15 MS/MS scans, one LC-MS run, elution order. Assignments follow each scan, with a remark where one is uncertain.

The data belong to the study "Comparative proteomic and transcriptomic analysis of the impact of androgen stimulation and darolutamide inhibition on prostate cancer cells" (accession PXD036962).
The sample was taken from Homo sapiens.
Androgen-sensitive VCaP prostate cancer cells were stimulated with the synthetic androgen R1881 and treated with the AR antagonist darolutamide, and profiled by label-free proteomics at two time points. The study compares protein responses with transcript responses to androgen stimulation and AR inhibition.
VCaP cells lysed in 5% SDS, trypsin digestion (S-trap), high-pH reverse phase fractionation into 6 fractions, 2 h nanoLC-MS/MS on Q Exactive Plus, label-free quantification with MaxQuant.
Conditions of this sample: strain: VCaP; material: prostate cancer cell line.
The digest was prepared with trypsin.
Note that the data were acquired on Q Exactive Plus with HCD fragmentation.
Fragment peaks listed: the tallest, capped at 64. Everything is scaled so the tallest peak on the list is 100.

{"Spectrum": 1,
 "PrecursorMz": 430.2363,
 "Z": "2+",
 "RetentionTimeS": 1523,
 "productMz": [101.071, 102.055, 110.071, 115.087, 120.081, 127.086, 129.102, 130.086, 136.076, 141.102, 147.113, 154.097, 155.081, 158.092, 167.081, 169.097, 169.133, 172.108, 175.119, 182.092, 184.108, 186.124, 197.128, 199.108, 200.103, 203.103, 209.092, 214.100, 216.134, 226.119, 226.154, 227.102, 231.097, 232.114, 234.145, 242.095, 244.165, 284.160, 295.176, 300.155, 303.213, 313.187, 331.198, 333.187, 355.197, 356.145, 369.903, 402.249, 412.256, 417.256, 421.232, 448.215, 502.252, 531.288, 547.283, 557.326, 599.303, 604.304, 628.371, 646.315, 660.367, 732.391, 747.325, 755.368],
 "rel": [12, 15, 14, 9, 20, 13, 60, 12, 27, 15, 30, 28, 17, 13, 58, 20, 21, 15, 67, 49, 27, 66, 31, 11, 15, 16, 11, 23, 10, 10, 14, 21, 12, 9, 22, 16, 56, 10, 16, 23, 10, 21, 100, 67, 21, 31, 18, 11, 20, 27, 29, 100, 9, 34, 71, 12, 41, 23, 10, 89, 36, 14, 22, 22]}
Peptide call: QAIVN[Deamidated]ASR [very high]
Formula: C35H62N12O13
What each peak is: y4 448.215; y5 547.283; y1 175.119; y3 333.187; b2-18 182.092; y6 660.367; parent-18(2+) 421.232; b3 313.187; b4 412.256; b3-18 295.176; a2 172.108; b2 200.103; y1-17 158.092; a1 101.071

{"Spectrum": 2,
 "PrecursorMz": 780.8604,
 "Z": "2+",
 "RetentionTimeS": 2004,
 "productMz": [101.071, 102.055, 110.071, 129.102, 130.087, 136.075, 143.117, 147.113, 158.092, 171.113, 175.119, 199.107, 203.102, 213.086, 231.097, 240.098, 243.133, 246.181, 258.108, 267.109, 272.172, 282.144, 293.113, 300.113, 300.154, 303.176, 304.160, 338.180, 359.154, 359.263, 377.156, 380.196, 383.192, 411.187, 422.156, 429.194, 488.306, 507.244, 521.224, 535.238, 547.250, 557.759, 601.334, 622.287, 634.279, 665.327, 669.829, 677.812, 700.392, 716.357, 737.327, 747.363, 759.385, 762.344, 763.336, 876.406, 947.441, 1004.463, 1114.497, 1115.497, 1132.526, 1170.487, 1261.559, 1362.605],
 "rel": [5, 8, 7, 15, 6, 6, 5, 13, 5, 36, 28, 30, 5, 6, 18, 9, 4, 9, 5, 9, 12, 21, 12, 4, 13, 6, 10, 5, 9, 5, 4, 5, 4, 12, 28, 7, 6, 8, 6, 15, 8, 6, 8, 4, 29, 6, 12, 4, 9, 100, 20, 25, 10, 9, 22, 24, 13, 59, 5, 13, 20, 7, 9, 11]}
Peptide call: [Formyl]-AVTEQGAELSNEER [high]
Formula: C62H101N19O28
What each peak is: y9 1004.463; a2 171.113; b2 199.107; y5 634.279; y1 175.119; y6 747.363; y7 876.406; b3-18 282.144; y10 1132.526; int TE 231.097; y10-17 1115.497; b3 300.154; y8 947.441; b4-18 411.187; y12 1362.605; y2 304.160; y11 1261.559; int TEQ 359.154; int EQ-18 240.098; y4 547.250; immonium E 102.055; b4 429.194; int TE-18 213.086; y10-18(2+) 557.759; int EQ 258.108; immonium Q 101.071; y1-17 158.092; y10-18 1114.497; int TE-28 203.102; y11-18(2+) 622.287; int EL 243.133

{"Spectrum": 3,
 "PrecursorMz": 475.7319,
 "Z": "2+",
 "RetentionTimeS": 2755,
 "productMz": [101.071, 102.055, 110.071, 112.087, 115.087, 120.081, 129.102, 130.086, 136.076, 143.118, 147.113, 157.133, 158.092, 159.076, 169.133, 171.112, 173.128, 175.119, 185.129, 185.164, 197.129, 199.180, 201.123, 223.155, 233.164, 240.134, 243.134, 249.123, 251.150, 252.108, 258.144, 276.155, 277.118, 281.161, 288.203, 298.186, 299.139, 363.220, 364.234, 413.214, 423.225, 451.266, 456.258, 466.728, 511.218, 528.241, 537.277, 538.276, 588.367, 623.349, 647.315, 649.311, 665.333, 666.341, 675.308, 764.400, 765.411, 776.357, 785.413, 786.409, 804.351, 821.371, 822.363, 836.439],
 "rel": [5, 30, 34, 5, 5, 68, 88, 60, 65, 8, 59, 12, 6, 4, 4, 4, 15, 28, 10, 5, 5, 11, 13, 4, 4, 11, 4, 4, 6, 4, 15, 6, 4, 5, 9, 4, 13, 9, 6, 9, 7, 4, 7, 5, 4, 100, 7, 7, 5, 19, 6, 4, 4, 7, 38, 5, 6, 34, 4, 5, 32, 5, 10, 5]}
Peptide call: [Formyl]-LRDDFEK [high]
Formula: C41H63N11O15
What each peak is: b4 528.241; y1-18 129.102; immonium F 120.081; y1-17 130.086; y1 147.113; b5 675.308; a6 776.357; b6 804.351; immonium E 102.055; y2-18 258.144; b3 413.214; y3 423.225; y2 276.155; a5 647.315; immonium R-17 112.087; parent-18(2+) 466.728; b2-17 281.161; b2 298.186; b4-17 511.218; int FE 277.118; int FE-28 249.123

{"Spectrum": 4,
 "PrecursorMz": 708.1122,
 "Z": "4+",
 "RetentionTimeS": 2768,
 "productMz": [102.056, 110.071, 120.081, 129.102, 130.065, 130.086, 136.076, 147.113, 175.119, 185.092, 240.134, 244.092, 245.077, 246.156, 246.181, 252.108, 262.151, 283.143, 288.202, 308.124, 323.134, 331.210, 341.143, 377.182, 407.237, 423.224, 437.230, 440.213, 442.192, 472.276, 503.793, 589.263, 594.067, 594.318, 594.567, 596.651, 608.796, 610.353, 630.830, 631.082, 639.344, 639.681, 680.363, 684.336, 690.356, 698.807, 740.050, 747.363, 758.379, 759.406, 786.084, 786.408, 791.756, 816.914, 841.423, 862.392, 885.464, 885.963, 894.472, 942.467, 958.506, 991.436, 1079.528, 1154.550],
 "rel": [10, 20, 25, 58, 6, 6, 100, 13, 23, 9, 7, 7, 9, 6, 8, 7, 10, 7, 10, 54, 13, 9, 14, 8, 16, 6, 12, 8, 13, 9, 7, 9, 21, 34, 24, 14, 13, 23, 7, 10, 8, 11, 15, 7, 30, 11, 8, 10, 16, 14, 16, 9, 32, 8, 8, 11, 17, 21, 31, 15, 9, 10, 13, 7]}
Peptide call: SGYFPSSSVKPC[Carbamidomethyl]PVDGRPPISRPPSR picked at isotope +2 [high]
Formula: C124H195N37O37S
What each peak is: immonium Y 136.076; b3 308.124; y22(3+) 791.756; y16(2+) 894.472; immonium F 120.081; y11(2+) 610.353; y1 175.119; y16-17(2+) 885.963; y16-18(2+) 885.464; y11(3+) 407.237; y21(3+) 759.406; y16(3+) 596.651; y17(3+) M+1 639.681; y23(4+) M+1 631.082; b14(2+) 747.363; y2 262.151; int PS 185.092; y17(2+) 958.506; y17(3+) 639.344; y9(2+) 503.793; y23(4+) 630.830

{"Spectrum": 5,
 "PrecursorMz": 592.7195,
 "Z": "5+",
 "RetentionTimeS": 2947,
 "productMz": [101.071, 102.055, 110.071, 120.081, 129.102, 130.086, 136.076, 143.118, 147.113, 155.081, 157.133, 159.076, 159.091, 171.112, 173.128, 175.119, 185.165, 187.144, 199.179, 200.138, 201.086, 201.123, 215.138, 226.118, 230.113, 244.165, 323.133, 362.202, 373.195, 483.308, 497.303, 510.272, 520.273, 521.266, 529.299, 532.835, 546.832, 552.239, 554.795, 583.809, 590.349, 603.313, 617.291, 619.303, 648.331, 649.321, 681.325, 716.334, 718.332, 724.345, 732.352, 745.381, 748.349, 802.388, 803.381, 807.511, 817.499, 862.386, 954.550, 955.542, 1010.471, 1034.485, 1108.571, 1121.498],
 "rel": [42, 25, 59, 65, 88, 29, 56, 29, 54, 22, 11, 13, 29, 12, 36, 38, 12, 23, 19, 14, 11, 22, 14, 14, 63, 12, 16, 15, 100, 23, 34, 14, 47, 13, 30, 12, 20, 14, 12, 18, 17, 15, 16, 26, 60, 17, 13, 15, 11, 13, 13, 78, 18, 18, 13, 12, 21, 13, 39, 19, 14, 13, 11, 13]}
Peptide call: RKPLLQAWVSPSETHPVSAQPGAGTGSAK picked at isotope +2 [high]
Formula: C130H209N39O40
What each peak is: y9(2+) 373.195; y1-18 129.102; y9 745.381; int AGT 230.113; y8 648.331; immonium H 110.071; y1 147.113; y6 520.273; immonium Q 101.071; b8(2+) 497.303; y1-17 130.086; immonium W 159.091; immonium E 102.055; y2-17 201.123; b9(2+) 546.832; b10(2+) 590.349; y4 362.202; int PSETH 552.239; int PGA 226.118; y2-18 200.138; b7 807.511

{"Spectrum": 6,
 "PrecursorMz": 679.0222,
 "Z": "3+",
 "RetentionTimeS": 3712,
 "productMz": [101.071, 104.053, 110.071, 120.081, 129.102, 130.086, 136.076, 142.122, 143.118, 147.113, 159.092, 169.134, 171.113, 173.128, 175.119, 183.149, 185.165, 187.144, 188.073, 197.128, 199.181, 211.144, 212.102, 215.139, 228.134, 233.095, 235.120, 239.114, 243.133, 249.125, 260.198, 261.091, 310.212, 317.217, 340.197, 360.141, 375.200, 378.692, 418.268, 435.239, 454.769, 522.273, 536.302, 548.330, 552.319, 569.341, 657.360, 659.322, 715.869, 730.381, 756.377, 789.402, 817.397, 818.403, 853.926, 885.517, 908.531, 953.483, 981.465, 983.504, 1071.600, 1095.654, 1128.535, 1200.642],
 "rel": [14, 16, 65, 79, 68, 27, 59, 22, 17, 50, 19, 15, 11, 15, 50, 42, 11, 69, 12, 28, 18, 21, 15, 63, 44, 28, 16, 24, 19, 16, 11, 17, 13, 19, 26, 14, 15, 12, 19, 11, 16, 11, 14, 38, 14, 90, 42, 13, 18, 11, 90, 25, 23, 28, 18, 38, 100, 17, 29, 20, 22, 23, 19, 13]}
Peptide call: LTIEFTEEYPNKPPTVR picked at isotope +1 [high]
Formula: C93H144N22O29
What each peak is: y8 908.531; y5 569.341; immonium F 120.081; a2 187.144; b2 215.139; immonium Y 136.076; y1 175.119; y4-17(2+) 228.134; b2-18 197.128; int PNK 340.197; y13(2+) 789.402; y9 1071.600; y14(2+) 853.926; y12(2+) 715.869; y8(2+) 454.769; int TEE 360.141; y5-17 552.319; y9(2+) 536.302; b3-18 310.212; y10 1200.642

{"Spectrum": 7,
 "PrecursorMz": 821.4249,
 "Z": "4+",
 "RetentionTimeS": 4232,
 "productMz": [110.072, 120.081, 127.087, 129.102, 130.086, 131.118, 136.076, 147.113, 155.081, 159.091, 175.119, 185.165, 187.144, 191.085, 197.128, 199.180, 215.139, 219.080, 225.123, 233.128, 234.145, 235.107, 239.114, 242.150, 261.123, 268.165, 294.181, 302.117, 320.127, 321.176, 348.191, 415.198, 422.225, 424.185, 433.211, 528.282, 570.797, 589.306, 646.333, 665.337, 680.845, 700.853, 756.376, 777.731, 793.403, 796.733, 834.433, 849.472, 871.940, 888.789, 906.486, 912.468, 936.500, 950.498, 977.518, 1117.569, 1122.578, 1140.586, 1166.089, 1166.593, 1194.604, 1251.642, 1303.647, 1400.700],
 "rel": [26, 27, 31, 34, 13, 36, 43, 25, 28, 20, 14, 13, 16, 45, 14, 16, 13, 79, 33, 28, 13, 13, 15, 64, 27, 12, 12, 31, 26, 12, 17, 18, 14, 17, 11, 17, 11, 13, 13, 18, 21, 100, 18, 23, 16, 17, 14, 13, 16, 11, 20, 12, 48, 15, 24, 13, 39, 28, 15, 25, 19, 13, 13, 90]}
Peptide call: M[Oxidation]ATLLAYLGPPEHKPVADTHWSSLNLTSSK picked at isotope +2 [very high]
Formula: C147H230N38O45S
What each peak is: b2 219.080; y9 936.500; a2 191.085; immonium Y 136.076; y10 1122.578; y1-18 129.102; b3-18 302.117; b2-64 155.081; immonium H 110.072; b3 320.127; y1 147.113; y21(2+) M+1 1166.593; y21(3+) 777.731; y12(2+) 680.845; immonium W 159.091; y22(2+) 1194.604; b4-18 415.198; int LAY 348.191; b5-18 528.282; y22(3+) 796.733; y16(2+) 871.940; int TL-28 187.144; int TH 239.114; y21(2+) 1166.089; b9 950.498; y4 422.225; y23(3+) 834.433; int PV 197.128; y2 234.145; int TL 215.139; y8 849.472; y20(2+) 1117.569; int AY 235.107; int PPEHK 589.306; y1-17 130.086; y25(3+) 912.468; int LGP 268.165; y3 321.176; y24(3+) 888.789; b4 433.211

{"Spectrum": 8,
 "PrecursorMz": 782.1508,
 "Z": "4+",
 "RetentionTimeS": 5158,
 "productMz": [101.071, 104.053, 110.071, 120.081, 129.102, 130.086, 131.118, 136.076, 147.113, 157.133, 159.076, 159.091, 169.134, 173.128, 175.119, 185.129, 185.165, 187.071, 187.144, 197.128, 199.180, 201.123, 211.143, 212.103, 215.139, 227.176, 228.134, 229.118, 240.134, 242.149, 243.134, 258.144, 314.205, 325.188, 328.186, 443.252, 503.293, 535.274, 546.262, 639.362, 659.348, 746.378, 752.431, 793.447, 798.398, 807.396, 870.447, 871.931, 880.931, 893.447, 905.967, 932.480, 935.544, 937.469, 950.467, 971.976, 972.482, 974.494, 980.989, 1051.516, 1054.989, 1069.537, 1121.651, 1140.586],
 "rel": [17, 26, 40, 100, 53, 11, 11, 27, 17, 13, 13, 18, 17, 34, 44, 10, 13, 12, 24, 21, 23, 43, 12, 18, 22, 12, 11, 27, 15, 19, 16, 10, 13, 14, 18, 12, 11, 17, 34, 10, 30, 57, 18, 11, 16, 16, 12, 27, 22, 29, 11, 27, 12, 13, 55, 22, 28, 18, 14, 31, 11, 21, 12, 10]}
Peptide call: SLLEKPSELMSHSSSFLSLTGFSLNQER picked at isotope +1 [very high]
Formula: C136H218N36O46S
What each peak is: immonium F 120.081; y6 746.378; y8 950.467; y1 175.119; b2 201.123; immonium H 110.071; y4 546.262; a2 173.128; y9 1051.516; y5 659.348; y7 893.447; b18-17(2+) 972.482; b16-18(2+) 871.931; immonium M 104.053; int LT-28 187.144; int LL-28 199.180; int LT 215.139; b16(2+) 880.931; b18-18(2+) 971.976; int LT-18 197.128; immonium Q 101.071; b15(2+) 807.396; int LE 243.134; int EK-18 240.134; b18(2+) 980.989; b3 314.205; b17(2+) 937.469; int TG 159.076; int LL 227.176; b4 443.252; int LN 228.134; int EK 258.144

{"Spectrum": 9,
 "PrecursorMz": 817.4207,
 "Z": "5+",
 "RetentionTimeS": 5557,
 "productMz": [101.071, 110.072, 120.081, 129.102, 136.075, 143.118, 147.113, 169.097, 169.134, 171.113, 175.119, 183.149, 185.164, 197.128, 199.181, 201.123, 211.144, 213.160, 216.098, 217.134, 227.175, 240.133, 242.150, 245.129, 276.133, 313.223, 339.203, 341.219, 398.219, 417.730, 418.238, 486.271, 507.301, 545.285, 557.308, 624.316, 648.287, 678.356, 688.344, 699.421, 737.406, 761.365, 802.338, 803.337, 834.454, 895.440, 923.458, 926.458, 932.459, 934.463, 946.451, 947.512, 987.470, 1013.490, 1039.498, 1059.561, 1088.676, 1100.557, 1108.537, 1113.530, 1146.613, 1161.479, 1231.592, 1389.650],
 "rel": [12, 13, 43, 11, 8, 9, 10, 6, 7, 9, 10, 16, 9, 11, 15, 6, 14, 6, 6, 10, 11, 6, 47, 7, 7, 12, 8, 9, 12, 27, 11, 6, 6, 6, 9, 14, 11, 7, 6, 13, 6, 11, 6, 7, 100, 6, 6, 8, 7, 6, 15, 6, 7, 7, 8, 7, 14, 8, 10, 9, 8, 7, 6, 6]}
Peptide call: AGLVSPELHEQLLVAEQAVTGHHDPFSGSQIPLFQAMK picked at isotope +1 [very low] / AGLVSPELHEQ[Deamidated]LLVAEQAVTGHHDPFSGSQIPLFQAMK [very low] / AGLVSPELHEQLLVAEQAVTGHHDPFSGSQ[Deamidated]IPLFQAMK [very low] / AGLVSPELHEQLLVAEQ[Deamidated]AVTGHHDPFSGSQIPLFQAMK [very low]
What each peak is for the leading candidate: y7 834.454; b3 242.150; immonium F 120.081; y7(2+) 417.730; y5 624.316; immonium H 110.072; a4 313.223; a2 101.071; y1-18 129.102; y1 147.113; int PLFQA 557.308; b4 341.219; int QIP 339.203; int PLFQ 486.271; int PLFQAM 688.344; y6 737.406

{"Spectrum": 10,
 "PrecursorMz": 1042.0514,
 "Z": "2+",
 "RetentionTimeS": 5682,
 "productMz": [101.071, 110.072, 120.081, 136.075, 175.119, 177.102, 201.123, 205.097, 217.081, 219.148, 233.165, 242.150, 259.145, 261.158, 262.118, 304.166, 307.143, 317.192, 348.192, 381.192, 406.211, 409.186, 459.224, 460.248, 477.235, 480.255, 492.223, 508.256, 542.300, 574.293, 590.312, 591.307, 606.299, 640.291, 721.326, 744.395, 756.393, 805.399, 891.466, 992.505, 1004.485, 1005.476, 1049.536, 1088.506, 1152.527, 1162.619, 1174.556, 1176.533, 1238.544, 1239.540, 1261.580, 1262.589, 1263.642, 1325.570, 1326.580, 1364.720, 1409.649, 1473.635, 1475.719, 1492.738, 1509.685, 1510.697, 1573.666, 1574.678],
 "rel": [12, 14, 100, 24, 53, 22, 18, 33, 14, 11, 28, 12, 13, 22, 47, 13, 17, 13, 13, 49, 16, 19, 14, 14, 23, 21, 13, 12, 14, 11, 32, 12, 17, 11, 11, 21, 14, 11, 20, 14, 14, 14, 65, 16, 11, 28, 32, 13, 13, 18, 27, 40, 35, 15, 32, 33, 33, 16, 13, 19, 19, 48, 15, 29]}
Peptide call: LFSEIQTTLGTFGLNGLDR picked at isotope +1 [very high]
Formula: C93H148N24O30
What each peak is: immonium F 120.081; y10 1049.536; y1 175.119; y13 1364.720; b5 590.312; a2 233.165; y11 1162.619; b4 477.235; b2 261.158; y7 744.395; y8 891.466; b4-18 459.224; y9 992.505; y4 460.248; b3 348.192; immonium Q 101.071; y5 574.293

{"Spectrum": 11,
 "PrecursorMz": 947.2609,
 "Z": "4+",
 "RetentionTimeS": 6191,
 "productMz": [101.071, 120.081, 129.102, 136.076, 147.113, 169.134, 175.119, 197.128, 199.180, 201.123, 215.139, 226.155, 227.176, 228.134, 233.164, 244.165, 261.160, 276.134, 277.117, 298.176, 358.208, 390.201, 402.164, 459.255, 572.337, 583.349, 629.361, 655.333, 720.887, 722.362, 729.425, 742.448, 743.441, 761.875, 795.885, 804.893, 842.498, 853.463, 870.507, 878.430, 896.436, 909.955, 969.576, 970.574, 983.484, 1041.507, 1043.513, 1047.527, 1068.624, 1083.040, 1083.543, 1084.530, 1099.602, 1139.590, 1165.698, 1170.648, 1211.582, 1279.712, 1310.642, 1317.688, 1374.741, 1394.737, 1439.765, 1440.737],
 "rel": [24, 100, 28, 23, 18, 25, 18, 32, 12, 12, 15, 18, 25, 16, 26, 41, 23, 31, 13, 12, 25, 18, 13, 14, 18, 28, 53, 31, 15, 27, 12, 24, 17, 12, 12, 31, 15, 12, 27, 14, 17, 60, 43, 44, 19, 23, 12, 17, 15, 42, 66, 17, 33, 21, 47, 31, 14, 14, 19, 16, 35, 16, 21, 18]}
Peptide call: KPSPEELDKGIDPDSPLFQAILDNPVVQLGLTNPK picked at isotope +1 [high]
Formula: C170H274N42O55
What each peak is: immonium F 120.081; b20(2+) M+1 1083.543; b17(2+) 909.955; y6 629.361; y11 1165.698; y9 M+1 970.574; y9 969.576; b20(2+) 1083.040; y2 244.165; int PV 197.128; b12(2+) 655.333; b15(2+) 804.893; int FQ 276.134; y11(2+) 583.349; y1-18 129.102; b20(3+) 722.362; y8 870.507; int LF-28 233.164; int PV-28 169.134; y3 358.208; int IL 227.176; immonium Q 101.071; y7 742.448; int LF 261.160; b21(2+) 1139.590; b18(2+) 983.484; b24(2+) 1310.642; y5 572.337; b2 226.155; y1 147.113; b19(2+) 1047.527; b8 896.436; int VQ 228.134; y13 1394.737; y10 1068.624; int LT 215.139; y4 459.255; b8-18 878.430; y12 1279.712; b15-18(2+) 795.885; int IL-28 199.180; y8-17 853.463; int SPL 298.176

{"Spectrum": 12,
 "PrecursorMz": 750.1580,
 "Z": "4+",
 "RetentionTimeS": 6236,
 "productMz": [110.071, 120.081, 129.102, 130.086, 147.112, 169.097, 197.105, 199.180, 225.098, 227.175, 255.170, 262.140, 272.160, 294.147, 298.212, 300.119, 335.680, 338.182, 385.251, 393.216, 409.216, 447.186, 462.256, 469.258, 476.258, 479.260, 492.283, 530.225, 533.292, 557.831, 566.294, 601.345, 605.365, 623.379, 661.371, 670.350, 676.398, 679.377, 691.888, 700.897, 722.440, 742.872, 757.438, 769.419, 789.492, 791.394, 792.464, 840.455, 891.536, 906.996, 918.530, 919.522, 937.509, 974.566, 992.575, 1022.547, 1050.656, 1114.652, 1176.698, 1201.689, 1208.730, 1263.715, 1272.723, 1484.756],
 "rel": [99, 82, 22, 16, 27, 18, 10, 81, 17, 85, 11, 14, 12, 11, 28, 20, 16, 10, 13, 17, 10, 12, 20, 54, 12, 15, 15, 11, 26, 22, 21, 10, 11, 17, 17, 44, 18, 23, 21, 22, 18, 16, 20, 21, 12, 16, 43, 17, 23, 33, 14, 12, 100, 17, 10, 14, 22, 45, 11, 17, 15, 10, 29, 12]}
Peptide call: unassigned

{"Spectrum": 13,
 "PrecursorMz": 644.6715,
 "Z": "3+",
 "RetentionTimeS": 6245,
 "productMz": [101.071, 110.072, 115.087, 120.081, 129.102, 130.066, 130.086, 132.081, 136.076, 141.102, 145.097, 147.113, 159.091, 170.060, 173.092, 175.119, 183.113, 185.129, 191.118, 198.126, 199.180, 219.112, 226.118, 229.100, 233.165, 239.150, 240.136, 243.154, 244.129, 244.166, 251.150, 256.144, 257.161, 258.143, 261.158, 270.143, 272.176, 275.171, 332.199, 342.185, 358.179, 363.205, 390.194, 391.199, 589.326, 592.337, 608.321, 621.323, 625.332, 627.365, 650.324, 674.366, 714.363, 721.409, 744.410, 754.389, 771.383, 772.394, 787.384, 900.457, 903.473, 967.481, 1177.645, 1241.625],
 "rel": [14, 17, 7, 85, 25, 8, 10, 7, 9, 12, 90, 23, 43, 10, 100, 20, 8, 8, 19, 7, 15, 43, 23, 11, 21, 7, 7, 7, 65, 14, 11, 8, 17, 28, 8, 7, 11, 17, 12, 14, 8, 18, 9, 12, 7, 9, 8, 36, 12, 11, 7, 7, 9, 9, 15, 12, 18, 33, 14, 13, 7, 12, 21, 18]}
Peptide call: TAAFIWPMLIHIM[Oxidation]DQK picked at isotope +1 [very high]
Formula: C90H139N21O22S2
What each peak is: b2 173.092; a2 145.097; immonium F 120.081; b3 244.129; int AF 219.112; immonium W 159.091; y10(2+) 621.323; y2-17 258.143; y1-18 129.102; y1 147.113; b3-18 226.118; int FI-28 233.165; y10-64 1177.645; int AF-28 191.118; a4 363.205; y10 1241.625; y2-18 257.161; y2 275.171; immonium H 110.072; y6 787.384; int PML 342.185; immonium Q 101.071; y7 900.457; int AFI 332.199; b4 391.199; int PM 229.100; int IH 251.150; y1-17 130.086; y3 390.194; y11(2+) 714.363; int FI 261.158; y5 650.324; y10-64(2+) 589.326

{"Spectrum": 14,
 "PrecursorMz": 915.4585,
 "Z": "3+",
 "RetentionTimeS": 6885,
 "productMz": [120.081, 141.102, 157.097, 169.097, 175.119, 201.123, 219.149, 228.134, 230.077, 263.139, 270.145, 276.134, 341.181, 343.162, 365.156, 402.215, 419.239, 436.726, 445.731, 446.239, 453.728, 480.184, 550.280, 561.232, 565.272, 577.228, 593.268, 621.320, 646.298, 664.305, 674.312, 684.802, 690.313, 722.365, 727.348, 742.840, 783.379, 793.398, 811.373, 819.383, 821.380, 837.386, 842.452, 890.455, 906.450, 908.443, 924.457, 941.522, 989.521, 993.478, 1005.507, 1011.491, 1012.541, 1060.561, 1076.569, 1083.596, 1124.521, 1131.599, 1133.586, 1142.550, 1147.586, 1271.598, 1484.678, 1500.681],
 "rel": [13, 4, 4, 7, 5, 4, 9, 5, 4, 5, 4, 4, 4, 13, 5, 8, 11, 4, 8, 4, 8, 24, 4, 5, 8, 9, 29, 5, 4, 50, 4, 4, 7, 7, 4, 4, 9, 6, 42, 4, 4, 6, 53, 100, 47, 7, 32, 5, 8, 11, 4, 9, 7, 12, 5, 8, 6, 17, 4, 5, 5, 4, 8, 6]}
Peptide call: [Formyl]-HSQDLAFLSMLNDIAAVPATAMPFR [low]
What each peak is: y8 890.455; y11 1131.599; int LND 343.162; immonium F 120.081; y10 1060.561; y3 419.239; y9 989.521; y8(2+) 445.731; y3-17 402.215; y6 722.365; b13 1500.681; y7 793.398; y1 175.119; y5 621.320; y4 550.280; int PATA 341.181; b11 1271.598; y8-18(2+) 436.726; int PAT 270.145

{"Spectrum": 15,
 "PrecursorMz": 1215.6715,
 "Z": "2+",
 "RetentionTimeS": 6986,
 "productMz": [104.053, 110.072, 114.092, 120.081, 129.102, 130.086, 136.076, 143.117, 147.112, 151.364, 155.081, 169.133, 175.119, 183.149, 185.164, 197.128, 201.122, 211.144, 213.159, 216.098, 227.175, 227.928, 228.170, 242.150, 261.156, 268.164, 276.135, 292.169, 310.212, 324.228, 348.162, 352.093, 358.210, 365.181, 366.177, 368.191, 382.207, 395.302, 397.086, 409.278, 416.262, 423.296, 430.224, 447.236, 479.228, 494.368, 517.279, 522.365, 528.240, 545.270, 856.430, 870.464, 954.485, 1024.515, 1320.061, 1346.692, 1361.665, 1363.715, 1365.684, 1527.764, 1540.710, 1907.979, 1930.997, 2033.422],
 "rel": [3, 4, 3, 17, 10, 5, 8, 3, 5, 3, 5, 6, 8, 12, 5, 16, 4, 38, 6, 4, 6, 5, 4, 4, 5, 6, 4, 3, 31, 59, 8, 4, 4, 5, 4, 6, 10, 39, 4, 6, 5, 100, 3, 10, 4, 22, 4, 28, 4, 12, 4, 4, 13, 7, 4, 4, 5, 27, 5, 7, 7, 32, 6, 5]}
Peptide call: VPLLVPGLNYPLETFVESLSNK picked at isotope +1 [high]
Formula: C114H181N25O33
What each peak is: b4 423.296; int PLL 324.228; a4 395.302; int PL 211.144; y17 1907.979; b3 310.212; b5 522.365; y12 1363.715; a5 494.368; immonium F 120.081; b2 197.128; y17(2+) 954.485; int PL-28 183.149; int PGLNY 545.270; y1-18 129.102; int PGLN 382.207; immonium Y 136.076; int LV 213.159; int PGL 268.164; a2 169.133; int LL 227.175; int PG 155.081; y2 261.156; y1 147.112; int LV-28 185.164; y1-17 130.086; int SL 201.122; y12-17 1346.692